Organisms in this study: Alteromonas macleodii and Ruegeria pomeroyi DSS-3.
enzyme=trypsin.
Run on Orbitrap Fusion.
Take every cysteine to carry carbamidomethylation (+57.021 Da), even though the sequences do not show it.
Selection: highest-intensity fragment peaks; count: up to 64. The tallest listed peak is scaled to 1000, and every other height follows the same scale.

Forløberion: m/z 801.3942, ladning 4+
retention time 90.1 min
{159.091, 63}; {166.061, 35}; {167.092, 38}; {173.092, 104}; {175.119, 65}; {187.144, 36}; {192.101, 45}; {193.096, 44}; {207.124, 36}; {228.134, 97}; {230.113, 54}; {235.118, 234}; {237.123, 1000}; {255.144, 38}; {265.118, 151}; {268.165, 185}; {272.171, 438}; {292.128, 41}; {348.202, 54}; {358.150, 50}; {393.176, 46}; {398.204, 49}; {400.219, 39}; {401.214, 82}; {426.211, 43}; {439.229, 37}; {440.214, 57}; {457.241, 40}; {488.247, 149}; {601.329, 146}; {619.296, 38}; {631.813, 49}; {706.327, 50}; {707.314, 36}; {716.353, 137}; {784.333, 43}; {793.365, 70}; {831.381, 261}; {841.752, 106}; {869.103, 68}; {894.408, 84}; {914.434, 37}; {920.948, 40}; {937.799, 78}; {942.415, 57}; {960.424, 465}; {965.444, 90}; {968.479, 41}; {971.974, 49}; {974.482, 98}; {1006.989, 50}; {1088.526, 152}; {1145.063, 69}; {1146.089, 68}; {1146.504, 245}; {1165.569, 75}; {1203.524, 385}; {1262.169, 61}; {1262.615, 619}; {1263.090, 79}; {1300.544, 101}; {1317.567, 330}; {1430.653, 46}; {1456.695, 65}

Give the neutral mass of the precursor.
That works out to 3201.548 Da: (m/z − 1.00728) × 4.

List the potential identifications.
TYQTSVPHIYATGDVIGHPSLASTSMQQGR (99%)

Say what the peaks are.
  175.119 y1
  230.113 internal ATG
  237.123 a2
  265.118 b2
  348.202 internal PHI
  393.176 b3
  619.296 y5
  631.813 y12²⁺
  706.327 y6
  841.752 y24³⁺
  894.408 y8
  914.434 b8
  920.948 y18²⁺
  965.444 y9
  1006.989 y20²⁺
  1088.526 y21²⁺
  1145.063 y22²⁺
  1165.569 y11
  1262.615 y12
  1456.695 y14
Likely co-fragmented peptide: ATINGWEDDLSEPR (2+), giving b2 173.092, y2 272.171, b4 400.219, y3 401.214, b5 457.241, y4 488.247, y5 601.329, y6 716.353, y7 831.381, y8 960.424, y9 1146.504, y10 1203.524, y11 1317.567, y12 1430.653